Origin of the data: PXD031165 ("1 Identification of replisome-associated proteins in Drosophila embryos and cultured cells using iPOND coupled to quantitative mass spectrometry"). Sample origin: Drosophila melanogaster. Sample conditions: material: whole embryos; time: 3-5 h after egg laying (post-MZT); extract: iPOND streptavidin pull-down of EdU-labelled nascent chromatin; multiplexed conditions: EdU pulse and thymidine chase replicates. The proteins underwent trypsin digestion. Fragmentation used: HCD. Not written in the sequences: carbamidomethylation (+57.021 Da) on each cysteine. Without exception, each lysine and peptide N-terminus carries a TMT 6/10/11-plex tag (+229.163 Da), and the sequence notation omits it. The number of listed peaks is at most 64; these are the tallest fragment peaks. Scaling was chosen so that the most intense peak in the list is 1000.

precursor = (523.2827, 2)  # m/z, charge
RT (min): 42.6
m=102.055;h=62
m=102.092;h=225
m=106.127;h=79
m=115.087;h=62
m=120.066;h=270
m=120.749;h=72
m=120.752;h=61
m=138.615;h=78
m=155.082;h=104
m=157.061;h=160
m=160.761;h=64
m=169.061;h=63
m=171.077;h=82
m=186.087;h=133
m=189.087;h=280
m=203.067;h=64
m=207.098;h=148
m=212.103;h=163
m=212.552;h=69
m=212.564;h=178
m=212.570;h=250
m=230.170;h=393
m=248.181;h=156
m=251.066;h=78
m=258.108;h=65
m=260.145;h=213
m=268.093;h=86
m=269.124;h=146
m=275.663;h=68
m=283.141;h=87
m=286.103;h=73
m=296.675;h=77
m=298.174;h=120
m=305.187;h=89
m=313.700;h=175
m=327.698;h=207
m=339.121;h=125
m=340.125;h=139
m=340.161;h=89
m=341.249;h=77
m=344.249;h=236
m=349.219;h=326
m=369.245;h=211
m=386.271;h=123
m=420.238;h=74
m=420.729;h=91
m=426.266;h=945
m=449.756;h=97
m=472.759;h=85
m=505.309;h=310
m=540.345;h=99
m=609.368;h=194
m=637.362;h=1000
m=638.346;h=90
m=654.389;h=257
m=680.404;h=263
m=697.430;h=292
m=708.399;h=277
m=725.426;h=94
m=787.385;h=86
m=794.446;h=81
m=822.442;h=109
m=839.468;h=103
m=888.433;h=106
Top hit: RGPNANST, 99%
Modified residues: only the fixed ones
Elemental formula: C39[13C]4H73N14[15N]O15
Calculated mass: 1044.5515 Da
Error: -0.6 ppm
Species: Drosophila melanogaster
Observed mass: 1044.551 Da
Order taken from the database: G2-P3
Assigned peaks:
ion	m/z
y1 +T	120.07
y2 +S	207.10
b1 +R	386.27
b3 +GP	540.35
b4 +N	654.39
b4(2+)	327.70
b5 +A	725.43
b6 +N	839.47
b6(2+)	420.24
y1-18	102.06
y2-18	189.09
b2-17	426.27
b4-17	637.36
b5-17	708.40
b6-17	822.44
a5	697.43
int GPN	269.12
int PNA	283.14
int GPNA	340.16
tag ion	230.17